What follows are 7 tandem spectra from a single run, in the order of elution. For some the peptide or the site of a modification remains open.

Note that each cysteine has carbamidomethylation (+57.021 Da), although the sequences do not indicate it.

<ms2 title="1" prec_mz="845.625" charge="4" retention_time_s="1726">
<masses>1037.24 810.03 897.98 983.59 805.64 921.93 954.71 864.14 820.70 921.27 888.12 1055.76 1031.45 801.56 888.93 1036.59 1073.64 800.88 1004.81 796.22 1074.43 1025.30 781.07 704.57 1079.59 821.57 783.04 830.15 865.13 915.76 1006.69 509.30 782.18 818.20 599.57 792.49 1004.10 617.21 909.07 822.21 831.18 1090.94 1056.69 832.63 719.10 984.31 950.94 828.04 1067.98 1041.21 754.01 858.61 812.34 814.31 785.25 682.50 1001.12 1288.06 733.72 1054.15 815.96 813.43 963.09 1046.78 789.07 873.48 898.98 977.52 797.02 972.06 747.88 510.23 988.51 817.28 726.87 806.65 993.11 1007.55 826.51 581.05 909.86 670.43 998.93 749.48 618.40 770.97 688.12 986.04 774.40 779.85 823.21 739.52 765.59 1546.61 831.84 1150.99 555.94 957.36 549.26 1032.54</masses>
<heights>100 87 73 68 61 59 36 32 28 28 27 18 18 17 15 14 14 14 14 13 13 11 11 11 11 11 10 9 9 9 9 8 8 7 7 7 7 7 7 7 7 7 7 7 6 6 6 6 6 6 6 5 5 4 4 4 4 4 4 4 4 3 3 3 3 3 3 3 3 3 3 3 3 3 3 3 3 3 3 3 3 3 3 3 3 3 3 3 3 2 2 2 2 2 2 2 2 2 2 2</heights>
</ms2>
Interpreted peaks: y5 509.30; y17++ 888.12; y20++ +PAS[Phospho] 1055.76; y21++ +A 1090.94; y26+++ 864.14; y27+++ +T 897.98; y29+++ +VA 954.71; y30+++ +S 983.59; y31+++ +C 1037.24; y32+++ +Q 1079.59; b6 617.21; y8-NH3 801.56; b17-H3PO4++ 754.01; y20-H3PO4++ or y19++ 1006.69; y5 isotope 510.23; b6 isotope 618.40
Top hit: AAQCSVATGASGHAPAS[Phospho]PDAQSSENQATHPPPAK as its M+1 isotope
Posterior probability: 85%
Bond coverage: 11 of 33; Source protein: Potassium channel tetramerisation domain containing 18 (Kctd18, E0CZ26); Residues: 333-366; Residues whose order the peaks leave open: G9-H13, P15-S17, P18-H29, P30-K34

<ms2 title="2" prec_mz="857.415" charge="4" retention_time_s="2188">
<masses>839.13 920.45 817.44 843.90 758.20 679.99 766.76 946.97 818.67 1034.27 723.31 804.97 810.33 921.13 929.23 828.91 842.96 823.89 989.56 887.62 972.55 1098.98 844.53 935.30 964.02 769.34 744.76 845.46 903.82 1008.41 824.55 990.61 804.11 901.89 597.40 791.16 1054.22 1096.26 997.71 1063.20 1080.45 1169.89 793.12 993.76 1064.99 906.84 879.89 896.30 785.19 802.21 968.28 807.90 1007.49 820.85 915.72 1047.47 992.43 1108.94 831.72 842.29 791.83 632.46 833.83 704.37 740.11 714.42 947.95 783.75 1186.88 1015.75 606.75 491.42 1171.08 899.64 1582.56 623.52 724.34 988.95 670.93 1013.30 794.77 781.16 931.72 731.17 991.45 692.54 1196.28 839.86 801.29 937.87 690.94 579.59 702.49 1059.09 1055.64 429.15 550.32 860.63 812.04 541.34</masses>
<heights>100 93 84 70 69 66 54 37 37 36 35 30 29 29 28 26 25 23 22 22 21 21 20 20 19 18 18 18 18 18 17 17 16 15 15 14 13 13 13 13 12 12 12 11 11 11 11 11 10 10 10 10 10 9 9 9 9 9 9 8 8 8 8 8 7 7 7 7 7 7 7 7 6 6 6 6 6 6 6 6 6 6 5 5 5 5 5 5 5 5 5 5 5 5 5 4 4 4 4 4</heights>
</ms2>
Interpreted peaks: y11++ 632.46; y15++ 817.44; y17++ +TA 903.82; y20++ +SSS 1034.27; y24+++ 842.29; y30+++ 1047.47; b13++ 679.99; b14++ +S 723.31; b15++ +S 766.76; b16++ +S 810.33; b18++ +TA 896.30; y16-H3PO4++ 804.11; b18-H2O++ 887.62; y18++ or y27+++ 946.97
Top hit: LTAEATGKELSQESSSTAPGSEVTVKQEPAS[Phospho]PK as its M+2 isotope
Posterior probability: 90%
Bond coverage: 8 of 32; Source protein: Nuclear receptor coactivator 2 (Ncoa2, Q61026); Residues: 706-738; Residues whose order the peaks leave open: L1-A3, E4-E9, L10-E13, T17-A18, P19-E22, V23-K33

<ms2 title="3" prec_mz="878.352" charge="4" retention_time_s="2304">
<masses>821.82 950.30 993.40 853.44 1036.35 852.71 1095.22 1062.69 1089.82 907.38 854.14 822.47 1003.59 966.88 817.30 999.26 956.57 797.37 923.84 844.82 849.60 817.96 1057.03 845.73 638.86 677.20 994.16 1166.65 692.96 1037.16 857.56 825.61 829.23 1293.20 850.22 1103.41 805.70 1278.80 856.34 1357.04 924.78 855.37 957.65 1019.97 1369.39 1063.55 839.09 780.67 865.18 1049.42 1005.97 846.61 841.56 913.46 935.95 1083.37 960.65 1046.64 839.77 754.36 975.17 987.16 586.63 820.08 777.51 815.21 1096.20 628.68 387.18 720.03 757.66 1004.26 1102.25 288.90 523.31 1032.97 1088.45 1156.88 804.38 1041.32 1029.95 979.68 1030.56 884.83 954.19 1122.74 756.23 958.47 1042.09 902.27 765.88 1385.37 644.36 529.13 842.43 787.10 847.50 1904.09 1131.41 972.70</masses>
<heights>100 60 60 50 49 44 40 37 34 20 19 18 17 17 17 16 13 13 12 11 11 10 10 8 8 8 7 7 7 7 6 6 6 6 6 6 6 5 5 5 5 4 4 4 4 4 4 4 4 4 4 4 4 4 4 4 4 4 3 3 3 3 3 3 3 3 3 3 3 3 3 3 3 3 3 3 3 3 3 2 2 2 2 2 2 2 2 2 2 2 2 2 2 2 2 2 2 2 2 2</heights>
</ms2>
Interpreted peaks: y4 523.31; y16+++ 638.86; y22++ 1278.80; y22+++ 852.71; y27+++ 1095.22; b3 +LLC 387.18; b5 +QE 644.36; b6-NH3 756.23; b7-H3PO4 856.34; y23-H2O+++ or y23-NH3+++ 907.38; b16-H3PO4++ or y24-H2O+++ 950.30; b16++ or y25+++ 999.26
Top hit: LLCQEET[Phospho]PEATEDERDEERGGMEAMESCK as its M+1 isotope
Posterior probability: 85%
Could also be: LLCQEETPEAT[Phospho]EDERDEERGGMEAMESCK as its M+1 isotope, 10%
Bond coverage: 6 of 28; Source protein: RNA N(6)-adenosine-methyltransferase METTL16 (Mettl16, Q9CQG2); Residues: 453-481; Residues whose order the peaks leave open: Q4-E5, E6-T7, P8-D13, E14-M25, E26-K29

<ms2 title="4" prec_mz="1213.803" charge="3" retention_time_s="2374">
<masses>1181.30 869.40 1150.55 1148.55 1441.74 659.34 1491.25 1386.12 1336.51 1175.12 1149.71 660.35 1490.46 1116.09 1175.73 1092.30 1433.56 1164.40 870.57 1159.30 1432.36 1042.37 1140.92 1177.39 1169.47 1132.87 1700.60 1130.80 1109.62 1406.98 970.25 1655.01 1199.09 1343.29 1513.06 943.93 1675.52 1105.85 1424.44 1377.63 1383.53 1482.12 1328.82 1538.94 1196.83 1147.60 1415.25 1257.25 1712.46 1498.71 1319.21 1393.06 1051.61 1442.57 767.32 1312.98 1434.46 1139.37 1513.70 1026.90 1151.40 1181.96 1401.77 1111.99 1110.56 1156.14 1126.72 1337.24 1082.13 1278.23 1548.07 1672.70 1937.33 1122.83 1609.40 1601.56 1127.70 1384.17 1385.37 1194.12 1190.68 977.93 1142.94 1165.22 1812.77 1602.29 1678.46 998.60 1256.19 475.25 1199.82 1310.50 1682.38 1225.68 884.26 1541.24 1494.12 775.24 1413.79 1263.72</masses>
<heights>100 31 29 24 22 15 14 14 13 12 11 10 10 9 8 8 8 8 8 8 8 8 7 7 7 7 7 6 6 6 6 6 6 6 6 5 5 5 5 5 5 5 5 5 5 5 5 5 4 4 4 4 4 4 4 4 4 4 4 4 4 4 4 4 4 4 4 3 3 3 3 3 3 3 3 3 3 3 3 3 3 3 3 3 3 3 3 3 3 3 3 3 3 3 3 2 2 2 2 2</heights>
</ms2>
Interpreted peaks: y5 475.25; y7 +PS 659.34; y9 +PL 869.40; y10 +E 998.60; y11 +Q 1126.72; b7 775.24; b12 1433.56; b17++ 1026.90; y21-H3PO4++ 1111.99; y25-H3PO4++ 1383.53; y27-H3PO4++ 1498.71; b14-H3PO4 1601.56; b15-H3PO4 1672.70; b17-H3PO4++ 977.93; b18-H3PO4++ 1042.37; b20-H3PO4++ 1150.55; b23-H3PO4++ 1336.51; b25-H3PO4++ 1441.74; p-H3PO4+++ 1181.30; y9 isotope 870.57; y11 isotope 1127.70; b12 isotope 1434.46
Top hit: SQSELDDQHDYDS[Phospho]VAS[Phospho]DEDTDQEPLPSAGATR as its M+1 isotope
Posterior probability: 85%
Bond coverage: 8 of 31; Source protein: ARF GTPase-activating protein GIT1 (Git1, Q68FF6); Residues: 382-413; Residues whose order the peaks leave open: S1-D7, Q8-D12, S13-D17, E18-D21, P24-L25, P26-S27, A28-R32

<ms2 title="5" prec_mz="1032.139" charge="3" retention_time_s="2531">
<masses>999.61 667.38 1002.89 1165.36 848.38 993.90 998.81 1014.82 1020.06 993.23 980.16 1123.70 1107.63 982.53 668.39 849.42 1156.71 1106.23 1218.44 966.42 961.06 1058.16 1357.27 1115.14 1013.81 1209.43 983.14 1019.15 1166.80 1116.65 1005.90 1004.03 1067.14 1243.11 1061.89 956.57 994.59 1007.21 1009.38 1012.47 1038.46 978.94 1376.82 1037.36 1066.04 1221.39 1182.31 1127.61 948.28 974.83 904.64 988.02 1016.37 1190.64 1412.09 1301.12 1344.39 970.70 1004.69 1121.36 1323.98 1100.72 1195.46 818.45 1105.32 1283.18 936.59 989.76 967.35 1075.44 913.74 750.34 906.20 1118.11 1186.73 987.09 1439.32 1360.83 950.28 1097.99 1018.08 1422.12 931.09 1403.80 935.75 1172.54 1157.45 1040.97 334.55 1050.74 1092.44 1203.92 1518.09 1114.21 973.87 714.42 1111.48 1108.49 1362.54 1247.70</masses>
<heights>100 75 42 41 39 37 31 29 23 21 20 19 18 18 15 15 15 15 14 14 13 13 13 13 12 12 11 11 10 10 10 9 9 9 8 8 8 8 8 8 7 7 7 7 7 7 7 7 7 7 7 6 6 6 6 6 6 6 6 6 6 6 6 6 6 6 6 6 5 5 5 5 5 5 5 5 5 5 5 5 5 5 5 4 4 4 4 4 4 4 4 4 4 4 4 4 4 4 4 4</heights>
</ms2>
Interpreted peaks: y6 667.38; y7 +T[Phospho] 848.38; y18++ 980.16; y26++ 1357.27; b19++ 974.83; b21++ +LA 1067.14; b22++ +I 1123.70; y7-H3PO4 750.34; y10-H2O 1127.61; y23-H3PO4++ 1172.54; b11-H3PO4 1037.36; b20-H3PO4++ 982.53; b21-H3PO4++ 1018.08; b21-H2O++ 1058.16; b23-H3PO4++ 1165.36; p-H3PO4+++ 999.61; y6 isotope 668.39; y7 isotope 849.42
Top hit: HNELGTTTGGS[Phospho]PENGEGTELAIT[Phospho]PPAVKR as its M+1 isotope
Posterior probability: 50%
Could also be: HNELGTTTGGSPENGEGT[Phospho]ELAIT[Phospho]PPAVKR as its M+1 isotope, 15%; HNELGTT[Phospho]TGGSPENGEGTELAIT[Phospho]PPAVKR as its M+1 isotope, 10%; HNELGTTT[Phospho]GGSPENGEGTELAIT[Phospho]PPAVKR as its M+1 isotope, 5%

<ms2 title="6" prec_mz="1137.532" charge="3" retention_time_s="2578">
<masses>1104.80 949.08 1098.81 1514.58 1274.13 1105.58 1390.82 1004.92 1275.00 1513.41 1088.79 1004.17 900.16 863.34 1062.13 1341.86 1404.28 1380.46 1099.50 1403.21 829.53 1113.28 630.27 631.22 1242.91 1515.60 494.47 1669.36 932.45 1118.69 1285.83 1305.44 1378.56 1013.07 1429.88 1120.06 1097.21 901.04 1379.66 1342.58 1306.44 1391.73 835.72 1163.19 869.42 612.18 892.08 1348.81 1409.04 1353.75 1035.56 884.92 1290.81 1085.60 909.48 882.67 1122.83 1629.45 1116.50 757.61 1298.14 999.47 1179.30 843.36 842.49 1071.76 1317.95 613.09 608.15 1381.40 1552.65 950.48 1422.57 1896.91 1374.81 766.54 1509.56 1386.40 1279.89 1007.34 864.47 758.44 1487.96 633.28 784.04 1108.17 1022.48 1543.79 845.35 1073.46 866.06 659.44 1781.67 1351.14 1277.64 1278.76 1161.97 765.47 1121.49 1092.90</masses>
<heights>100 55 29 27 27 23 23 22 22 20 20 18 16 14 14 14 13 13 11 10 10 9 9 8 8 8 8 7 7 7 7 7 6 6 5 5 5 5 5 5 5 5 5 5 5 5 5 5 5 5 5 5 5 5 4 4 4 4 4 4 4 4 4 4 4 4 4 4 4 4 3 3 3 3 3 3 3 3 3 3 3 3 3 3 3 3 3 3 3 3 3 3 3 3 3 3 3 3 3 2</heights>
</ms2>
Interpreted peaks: y5 630.27; y7 +AQ 829.53; y14 1513.41; y19++ 1004.17; y24++ 1274.13; y26++ +PD 1380.46; b7 863.34; b17 1896.91; b17++ 949.08; b19++ +PE 1062.13; b26++ 1390.82; y5-H2O 612.18; b7-H3PO4 765.47; b7-H2O 845.35; b16-H3PO4++ 842.49; b17-H3PO4++ 900.16; b19-H3PO4++ 1013.07; b25-H3PO4++ 1277.64; b26-H3PO4++ 1341.86; b30+++ or y21-NH3++ 1088.79; p-H3PO4+++ 1104.80; b7 isotope 864.47
Top hit: RLS[Phospho]LTPDPEKGEPPALDPESQGGEAQPPECK as its M+1 isotope
Posterior probability: 50%
Could also be: RLSLT[Phospho]PDPEKGEPPALDPESQGGEAQPPECK as its M+1 isotope, 40%
Source protein: FK506-binding protein 15 (Fkbp15, Q6P9Q6); Residues: 1089-1119

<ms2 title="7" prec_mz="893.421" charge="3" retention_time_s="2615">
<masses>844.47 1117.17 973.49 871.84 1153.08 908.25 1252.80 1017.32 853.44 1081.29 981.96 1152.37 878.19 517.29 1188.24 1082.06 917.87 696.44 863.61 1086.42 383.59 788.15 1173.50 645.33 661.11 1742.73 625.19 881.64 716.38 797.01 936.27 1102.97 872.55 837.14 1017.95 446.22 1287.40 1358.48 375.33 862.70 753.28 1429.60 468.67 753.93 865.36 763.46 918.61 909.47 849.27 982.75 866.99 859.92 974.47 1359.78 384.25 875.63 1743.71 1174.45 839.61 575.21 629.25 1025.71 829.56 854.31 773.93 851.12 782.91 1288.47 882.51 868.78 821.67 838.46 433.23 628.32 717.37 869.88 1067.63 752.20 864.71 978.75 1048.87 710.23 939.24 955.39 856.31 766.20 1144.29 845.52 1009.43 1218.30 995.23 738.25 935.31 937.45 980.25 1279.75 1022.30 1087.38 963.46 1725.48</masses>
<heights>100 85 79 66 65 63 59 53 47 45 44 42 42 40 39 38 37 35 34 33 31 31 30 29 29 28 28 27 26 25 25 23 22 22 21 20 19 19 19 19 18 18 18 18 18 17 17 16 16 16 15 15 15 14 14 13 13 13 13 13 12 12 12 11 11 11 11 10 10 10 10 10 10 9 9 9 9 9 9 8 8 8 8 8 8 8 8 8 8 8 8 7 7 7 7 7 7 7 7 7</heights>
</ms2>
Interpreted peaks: y3 +AER 375.33; y4 +A 446.22; y5 +A 517.29; y6 +Q 645.33; y7 +A 716.38; y8 +Q 844.47; y9 +E 973.49; y10 +L 1086.42; y11 +S 1173.50; y14 +AAN 1429.60; y17 +PSE 1742.73; y17++ 871.84; y20++ +HVA 1025.71; b6 629.25; b7 +H 766.20; b7++ 383.59; b8 +V 865.36; b8++ 433.23; b9++ +A 468.67; b12++ +PSE 625.19; b13++ +A 661.11; b14++ +A 696.44; b15++ +N 753.28; b16++ +S 797.01; b17++ +L 853.44; b18++ +E 917.87; b19++ +Q 981.96; b20++ +A 1017.32; b22++ +QA 1117.17; b23++ +A 1152.37; b24++ +A 1188.24; b25++ +E 1252.80; y6-NH3 628.32; y9-H2O 955.39; a7 738.25; b21++ or y21-H2O++ 1081.29; y7 isotope 717.37; y8 isotope 845.52; y9 isotope 974.47; y10 isotope 1087.38; y11 isotope 1174.45; y17 isotope 1743.71
Top hit: M[Oxidation]AE[Dehydrated]IGEHVAPSEAANSLEQAQAAAER
Posterior probability: 60%
Could also be: M[Oxidation]AEIGE[Dehydrated]HVAPSEAANSLEQAQAAAER, 25%
Source protein: Multifunctional protein CAD (Cad, B2RQC6); Residues: 522-547

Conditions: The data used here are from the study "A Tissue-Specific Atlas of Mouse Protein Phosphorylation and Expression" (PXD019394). Organism: Mus musculus. Sample details: run type: fraction series; material: testis; extract: phosphopeptides, SCX-IMAC enrichment; fraction: 10. The protease here was trypsin. Acquired on LTQ Orbitrap with CID. Expect fragment mass errors of up to 0.5 m/z.